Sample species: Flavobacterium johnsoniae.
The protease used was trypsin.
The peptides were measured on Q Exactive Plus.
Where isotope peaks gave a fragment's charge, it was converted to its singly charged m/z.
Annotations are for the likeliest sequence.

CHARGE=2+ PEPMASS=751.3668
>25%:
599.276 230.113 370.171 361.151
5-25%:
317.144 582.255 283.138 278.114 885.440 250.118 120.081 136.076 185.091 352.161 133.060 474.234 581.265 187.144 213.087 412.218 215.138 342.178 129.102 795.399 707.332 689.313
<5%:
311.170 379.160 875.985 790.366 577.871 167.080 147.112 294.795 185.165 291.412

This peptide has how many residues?
15 residues long.

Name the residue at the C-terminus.
N = asparagine.

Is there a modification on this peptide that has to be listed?
Negative.

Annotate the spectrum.
- 133.060: y1
- 136.076: imm(Y)
- 167.080: internal-SP-H2O
- 185.091: internal-SP
- 187.144: internal-TI-CO
- 213.087: y2-NH3
- 215.138: internal-TI
- 230.113: y2
- 250.118: a2
- 278.114: b2
- 283.138: internal-PGQ
- 317.144: y3
- 361.151: b3-H2O
- 370.171: internal-PGQS
- 379.160: b3
- 474.234: b4-H2O
- 581.265: y6-H2O
- 582.255: y6-NH3
- 599.276: y6
- 707.332: b7
- 795.399: y8
- 885.440: b9-H2O

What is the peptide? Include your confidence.
NYTIGGTPVPGQSPN
Estimated confidence: 0.99

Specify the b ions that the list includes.
b2, b3 and b7.

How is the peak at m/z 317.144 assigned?
Ion: y3. m/z: 317.144. Corresponds to the last 3 residues (SPN), charge 1+.